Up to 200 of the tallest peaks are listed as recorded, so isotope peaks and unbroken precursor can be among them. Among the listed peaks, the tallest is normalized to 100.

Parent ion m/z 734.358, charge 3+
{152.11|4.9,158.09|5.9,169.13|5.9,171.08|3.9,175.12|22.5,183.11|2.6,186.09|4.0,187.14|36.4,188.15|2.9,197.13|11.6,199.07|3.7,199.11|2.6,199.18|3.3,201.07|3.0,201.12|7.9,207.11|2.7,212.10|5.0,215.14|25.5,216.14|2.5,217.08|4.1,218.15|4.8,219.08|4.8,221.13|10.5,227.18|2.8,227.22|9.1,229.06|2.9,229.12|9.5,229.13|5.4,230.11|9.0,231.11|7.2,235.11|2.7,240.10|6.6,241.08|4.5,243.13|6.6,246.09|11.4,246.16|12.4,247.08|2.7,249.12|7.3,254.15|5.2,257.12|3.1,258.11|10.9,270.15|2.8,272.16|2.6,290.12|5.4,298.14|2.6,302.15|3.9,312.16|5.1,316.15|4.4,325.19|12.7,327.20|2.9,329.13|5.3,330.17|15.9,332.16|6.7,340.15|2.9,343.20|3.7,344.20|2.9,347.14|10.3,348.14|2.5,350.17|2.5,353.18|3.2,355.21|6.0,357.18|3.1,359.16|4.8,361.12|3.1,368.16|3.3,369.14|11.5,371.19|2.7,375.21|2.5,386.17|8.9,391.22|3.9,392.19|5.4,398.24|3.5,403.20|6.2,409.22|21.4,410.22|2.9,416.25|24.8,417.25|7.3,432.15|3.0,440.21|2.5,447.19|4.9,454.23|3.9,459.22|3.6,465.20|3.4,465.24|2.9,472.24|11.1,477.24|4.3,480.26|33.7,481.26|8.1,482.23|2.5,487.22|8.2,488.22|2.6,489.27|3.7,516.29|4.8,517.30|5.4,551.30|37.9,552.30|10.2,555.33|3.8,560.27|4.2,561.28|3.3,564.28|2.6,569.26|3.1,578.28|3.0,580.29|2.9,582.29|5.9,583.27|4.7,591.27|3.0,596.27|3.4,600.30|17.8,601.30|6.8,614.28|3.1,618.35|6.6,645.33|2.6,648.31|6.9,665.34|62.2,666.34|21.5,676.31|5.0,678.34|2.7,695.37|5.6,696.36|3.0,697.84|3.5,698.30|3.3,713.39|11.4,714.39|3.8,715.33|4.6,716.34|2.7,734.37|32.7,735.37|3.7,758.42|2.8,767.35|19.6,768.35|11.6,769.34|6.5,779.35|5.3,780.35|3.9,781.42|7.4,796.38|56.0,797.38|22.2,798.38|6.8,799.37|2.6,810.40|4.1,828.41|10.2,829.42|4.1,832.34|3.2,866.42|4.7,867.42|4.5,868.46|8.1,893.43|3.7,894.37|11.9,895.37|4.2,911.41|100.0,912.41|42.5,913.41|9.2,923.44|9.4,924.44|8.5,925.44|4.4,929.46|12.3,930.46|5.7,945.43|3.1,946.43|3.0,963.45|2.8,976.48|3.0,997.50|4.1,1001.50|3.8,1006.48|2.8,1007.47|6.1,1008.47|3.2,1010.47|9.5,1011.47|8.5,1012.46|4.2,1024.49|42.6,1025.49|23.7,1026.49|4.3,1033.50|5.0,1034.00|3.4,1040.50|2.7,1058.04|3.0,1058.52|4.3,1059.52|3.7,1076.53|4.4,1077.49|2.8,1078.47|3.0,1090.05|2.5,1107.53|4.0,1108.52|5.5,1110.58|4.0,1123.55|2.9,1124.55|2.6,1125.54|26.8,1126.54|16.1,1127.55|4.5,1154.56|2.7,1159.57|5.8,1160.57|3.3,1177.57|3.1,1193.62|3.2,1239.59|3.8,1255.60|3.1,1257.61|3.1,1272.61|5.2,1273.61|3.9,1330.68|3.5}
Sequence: LTQEQLDTFTLDMNAAYAR (0.99)
Mods: none | Formula: C95H149N25O33S | Calculated monoisotopic mass: 2200.0470 Da | Protein: MICOS complex subunit MIC60 (immt, Q6PFS4) | Position in protein: 528-546 | Organism: Danio rerio | Stretches of unproven order: L1-T2
What each peak is: y8 at 911.41 | y6 at 665.34 | y7 at 796.38 | y9 at 1024.49 | y8+i at 912.41 | y5 at 551.30 | a2 at 187.14 | y4 at 480.26 | y10 at 1125.54 | b2 at 215.14 | y9+i at 1025.49 | y1 at 175.12 | y7+i at 797.38 | y6+i at 666.34 | y3 at 409.22 | b5 at 600.30 | y10+i at 1126.54 | int(LDT) at 330.17 | b3-H2O at 325.19 | y2 at 246.16 | b8 at 929.46 | y8-NH3 at 894.37 | b2-H2O at 197.13 | int(MN) at 246.09 | b6 at 713.39 | b4 at 472.24 | int(QE) at 258.11 | int(TF-CO) at 221.13 | y5+i at 552.30 | b7 at 828.41 | int(LD) at 229.12 | y8+2i at 913.41 | int(TQ) at 230.11 | int(QEQ) at 386.17 | int(TQEQ) at 487.22 | y4+i at 481.26 | int(LD-CO) at 201.12 | int(TF) at 249.12 | int(TF-H2O) at 231.11 | y6-NH3 at 648.31 | b5+i at 601.30 | int(TFT-H2O) at 332.16 | int(QE-H2O) at 240.10 | y9-NH3 at 1007.47 | y1-NH3 at 158.09 | b5-H2O at 582.29 | b10-H2O at 1159.57 | b8+i at 930.46 | b6-H2O at 695.37 | y10-NH3 at 1108.52 | y3-NH3 at 392.19 | y2-NH3 at 229.13 | y7-NH3 at 779.35 | y11 at 1272.61 | int(LDT-H2O) at 312.16 | int(TQ-H2O) at 212.10 | int(TQE) at 359.16 | int(DM-CO) at 219.08 | b5-NH3 at 583.27 | y10+2i at 1127.55 | b9 at 1076.53 | y9+2i at 1026.49 | b9-H2O at 1058.52 | int(LDTF) at 477.24 | y8-NH3+i at 895.37 | b7-H2O at 810.40 | int(DT) at 217.08 | b7+i at 829.42 | int(NA) at 186.09 | y10-H2O at 1107.53 | b4-H2O at 454.23 | y11+i at 1273.61 | y7-NH3+i at 780.35 | b6+i at 714.39 | b9-H2O+i at 1059.52 | b3 at 343.20 | int(DT-H2O) at 199.07 | int(DTFT) at 465.20 | b10-H2O+i at 1160.57 | int(QEQ-H2O) at 368.16 | int(EQL-H2O) at 353.18 | y9-NH3+i at 1008.47 | int(DMN) at 361.12 | int(NAA) at 257.12 | b10 at 1177.57 | int(QLD) at 357.18 | b6-NH3 at 696.36 | int(DMNA) at 432.15 | y3+i at 410.22 | a2+i at 188.15 | y9-H2O at 1006.48 | int(AY) at 235.11 | int(DM) at 247.08 | int(AY-CO) at 207.11 | int(EQL) at 371.19 | int(TQEQ)+i at 488.22 | int(TFT) at 350.17 | b2+i at 216.14
Probably co-isolated: ITGMLLEIDNSELLHM[Oxidation]LESPESLHAK (4+), giving y2 at 218.15 | b3 at 272.16 | y3 at 355.21 | b4 at 403.20 | b5 at 516.29 | y5 at 555.33 | b7 at 758.42 | y7 at 781.42 | y8 at 868.46 | y9 at 997.50 | y10 at 1110.58 | y11 at 1257.61

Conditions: The material is from Danio rerio. The study asks how the germline-specific cap-binding protein eIF4E1b stores and represses maternal mRNAs in zebrafish. Interaction partners were identified by anti-GFP immunoprecipitation with mass spectrometry from oocytes and embryos expressing GFP-tagged eIF4E1b or eIF4E1c, with wild-type lysates as bead controls. TMT proteomics of embryo stages and proteomics of mutant gonads were also performed. The peptides come from proteins digested with trypsin. The fragments were produced by HCD.